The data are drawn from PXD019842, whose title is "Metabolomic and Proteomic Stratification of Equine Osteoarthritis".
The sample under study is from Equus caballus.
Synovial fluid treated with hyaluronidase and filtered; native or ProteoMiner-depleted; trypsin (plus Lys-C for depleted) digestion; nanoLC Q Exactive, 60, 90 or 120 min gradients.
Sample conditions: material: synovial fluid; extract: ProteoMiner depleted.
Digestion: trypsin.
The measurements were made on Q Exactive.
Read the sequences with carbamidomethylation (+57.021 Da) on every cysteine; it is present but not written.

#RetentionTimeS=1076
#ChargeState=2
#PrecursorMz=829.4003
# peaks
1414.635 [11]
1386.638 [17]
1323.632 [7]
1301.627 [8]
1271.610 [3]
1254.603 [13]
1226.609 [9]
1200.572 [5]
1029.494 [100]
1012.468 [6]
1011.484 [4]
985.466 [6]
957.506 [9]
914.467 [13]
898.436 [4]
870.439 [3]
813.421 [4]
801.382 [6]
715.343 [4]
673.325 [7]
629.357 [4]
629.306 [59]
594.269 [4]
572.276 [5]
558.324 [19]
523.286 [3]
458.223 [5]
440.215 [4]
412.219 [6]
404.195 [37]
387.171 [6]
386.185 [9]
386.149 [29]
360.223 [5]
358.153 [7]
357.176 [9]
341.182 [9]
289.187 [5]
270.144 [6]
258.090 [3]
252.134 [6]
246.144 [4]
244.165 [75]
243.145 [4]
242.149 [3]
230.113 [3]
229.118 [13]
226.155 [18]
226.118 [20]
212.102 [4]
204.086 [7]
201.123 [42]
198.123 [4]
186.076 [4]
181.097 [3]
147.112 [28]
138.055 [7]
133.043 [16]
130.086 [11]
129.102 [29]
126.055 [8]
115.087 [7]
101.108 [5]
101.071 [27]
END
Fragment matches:
1029.494 → b9
244.165 → y2
629.306 → y5
201.123 → a2
404.195 → y3
129.102 → y1-H2O
386.149 → internal PQC
147.112 → y1
101.071 → immonium Q
226.118 → internal PQ
226.155 → y2-H2O
1386.638 → a12
133.043 → immonium C(cam)
1254.603 → b11
914.467 → b8
229.118 → b2
1414.635 → b12
130.086 → y1-NH3
1226.609 → a11
357.176 → b3
386.185 → y3-H2O
1301.627 → y11
387.171 → y3-NH3
1012.468 → b9-NH3
101.108 → immonium K
458.223 → b4
1200.572 → y10
1011.484 → b9-H2O
813.421 → b7
212.102 → internal QT-H2O
715.343 → y12++
440.215 → b4-H2O
198.123 → internal PQ-CO
258.090 → internal CP
230.113 → internal QT
242.149 → internal LQ
Sequences that fit:
- DLQTAQRTDPQCPK	0.99
Mass error: -1.8 ppm; Cleavages seen: 9 of 13